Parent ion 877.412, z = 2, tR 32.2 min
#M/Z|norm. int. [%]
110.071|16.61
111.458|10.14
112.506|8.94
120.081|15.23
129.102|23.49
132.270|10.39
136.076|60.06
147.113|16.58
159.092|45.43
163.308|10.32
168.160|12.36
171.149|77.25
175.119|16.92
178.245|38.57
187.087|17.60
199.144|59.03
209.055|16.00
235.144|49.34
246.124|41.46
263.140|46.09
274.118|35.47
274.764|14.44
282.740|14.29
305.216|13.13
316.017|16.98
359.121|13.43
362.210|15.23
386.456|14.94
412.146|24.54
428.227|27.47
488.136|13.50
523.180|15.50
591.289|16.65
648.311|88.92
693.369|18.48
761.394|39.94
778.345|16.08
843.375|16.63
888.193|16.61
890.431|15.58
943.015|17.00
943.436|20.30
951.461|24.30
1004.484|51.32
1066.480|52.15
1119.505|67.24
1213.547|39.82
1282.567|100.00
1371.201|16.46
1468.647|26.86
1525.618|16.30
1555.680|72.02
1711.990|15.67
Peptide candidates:
1. VVSWYDNEIGYSH(cam)K [75%]
Measured neutral mass: 1752.809 Da
Fragment annotation:
147.11,y1+
428.23,y3+
591.29,y4+
648.31,y5+
761.39,y6+
890.43,y7+
1004.48,y8+
1119.51,y9+
1282.57,y10+
1468.65,y11+
1555.68,y12+
778.35,y12++
199.14,b2+
129.10,y1-H2O+
171.15,a2+
246.12,internal SW-CO
274.12,internal SW
359.12,internal DNE
110.07,imm(H)
136.08,imm(Y)
159.09,imm(W)

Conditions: Organism(s): Prevotella intermedia ATCC 25611 = DSM 20706. The sample: strain: ATCC 25611. Digestion: trypsin. Data were collected on Orbitrap Fusion Lumos.